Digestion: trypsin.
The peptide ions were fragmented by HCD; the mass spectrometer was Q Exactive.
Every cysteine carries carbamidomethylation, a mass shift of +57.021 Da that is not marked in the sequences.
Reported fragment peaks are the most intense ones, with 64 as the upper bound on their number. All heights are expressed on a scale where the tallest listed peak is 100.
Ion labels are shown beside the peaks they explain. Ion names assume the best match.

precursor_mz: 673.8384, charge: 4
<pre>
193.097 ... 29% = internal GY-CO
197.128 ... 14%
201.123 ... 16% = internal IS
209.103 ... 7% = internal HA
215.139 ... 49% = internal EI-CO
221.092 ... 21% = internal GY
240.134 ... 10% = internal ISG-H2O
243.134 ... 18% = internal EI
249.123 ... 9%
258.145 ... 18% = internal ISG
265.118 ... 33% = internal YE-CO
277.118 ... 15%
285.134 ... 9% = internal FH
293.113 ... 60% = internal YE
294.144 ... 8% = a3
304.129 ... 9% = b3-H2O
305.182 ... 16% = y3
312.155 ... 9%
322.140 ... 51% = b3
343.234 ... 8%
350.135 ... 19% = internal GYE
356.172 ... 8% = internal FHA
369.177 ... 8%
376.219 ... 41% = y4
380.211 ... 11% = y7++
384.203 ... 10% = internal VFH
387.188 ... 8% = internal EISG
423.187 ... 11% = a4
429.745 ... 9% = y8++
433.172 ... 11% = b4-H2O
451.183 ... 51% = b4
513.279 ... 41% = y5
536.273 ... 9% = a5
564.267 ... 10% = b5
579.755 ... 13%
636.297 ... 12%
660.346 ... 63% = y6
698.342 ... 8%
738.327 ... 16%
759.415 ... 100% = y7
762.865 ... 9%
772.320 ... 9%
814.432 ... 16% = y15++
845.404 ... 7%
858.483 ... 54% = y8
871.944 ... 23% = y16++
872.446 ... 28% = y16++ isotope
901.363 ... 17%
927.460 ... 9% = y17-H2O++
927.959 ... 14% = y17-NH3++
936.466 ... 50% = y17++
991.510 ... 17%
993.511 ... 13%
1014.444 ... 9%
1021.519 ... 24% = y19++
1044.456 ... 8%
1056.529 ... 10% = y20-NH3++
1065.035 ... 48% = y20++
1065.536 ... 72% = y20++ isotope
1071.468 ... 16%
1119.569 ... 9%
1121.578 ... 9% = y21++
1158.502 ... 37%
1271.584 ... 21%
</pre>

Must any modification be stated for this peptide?
No, none to report.

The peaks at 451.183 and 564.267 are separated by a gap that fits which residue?
That is a gap of 113.084, so it matches leucine or isoleucine (L/I) (residue mass 113.084).

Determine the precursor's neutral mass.
The expression (m/z − 1.00728) × 4 evaluates to 2691.324 Da.

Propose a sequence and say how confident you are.
TGYEISGIEDAERDANIVVFHAGTK [almost certain, 99%]

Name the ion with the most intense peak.
The ion y7 accounts for m/z 759.415: the last 7 residues (VFHAGTK), charge 1+.

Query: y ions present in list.
y3, y4, y5, y6, y7, y8, y15, y16, y17, y19, y20 and y21.

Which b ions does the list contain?
b3, b4 and b5.

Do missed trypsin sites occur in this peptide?
The peptide has 1, after R13.